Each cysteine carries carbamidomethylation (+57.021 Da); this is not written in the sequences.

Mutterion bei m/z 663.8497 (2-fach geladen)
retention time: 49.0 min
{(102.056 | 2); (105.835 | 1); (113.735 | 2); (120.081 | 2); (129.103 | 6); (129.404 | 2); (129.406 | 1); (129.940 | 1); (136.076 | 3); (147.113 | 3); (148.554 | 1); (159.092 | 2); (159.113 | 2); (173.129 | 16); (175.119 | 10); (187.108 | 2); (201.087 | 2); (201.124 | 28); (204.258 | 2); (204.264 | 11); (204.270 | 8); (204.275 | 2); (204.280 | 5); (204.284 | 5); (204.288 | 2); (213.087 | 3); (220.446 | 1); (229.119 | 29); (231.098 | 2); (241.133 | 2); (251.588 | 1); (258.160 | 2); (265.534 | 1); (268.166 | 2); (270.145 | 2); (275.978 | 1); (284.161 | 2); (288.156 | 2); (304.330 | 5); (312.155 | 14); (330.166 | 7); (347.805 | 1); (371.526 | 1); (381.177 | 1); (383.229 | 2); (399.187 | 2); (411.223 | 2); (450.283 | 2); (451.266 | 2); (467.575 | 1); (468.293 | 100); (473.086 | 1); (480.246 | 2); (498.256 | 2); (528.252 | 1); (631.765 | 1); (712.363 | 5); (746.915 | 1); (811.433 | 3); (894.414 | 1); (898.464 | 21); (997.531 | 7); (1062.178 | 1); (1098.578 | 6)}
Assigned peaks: 468.29: y4 | 229.12: b2 | 201.12: a2 | 898.46: y8 | 312.16: b3-H2O | 175.12: y1 | 330.17: b3 | 997.53: y9 | 1098.58: y10 | 712.36: y6 | 213.09: int DP | 811.43: y7 | 102.06: Imm-E | 451.27: y4-NH3 | 231.10: int ET | 288.16: int TVS | 411.22: b4-H2O | 159.11: int VS-CO | 270.15: int TVS-H2O | 450.28: y4-H2O | 187.11: int VS | 498.26: b5-H2O
Possible peptides:
1) VETVSVEDPPVR, confident
Elemental formula: C57H95N15O21; Error: +1.6 ppm; Intensity explained: 69%; Backbone bonds with an ion: 7 of 11; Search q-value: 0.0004; Neutral mass: 1325.685 Da

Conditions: The protease used was trypsin. Measured on Q Exactive.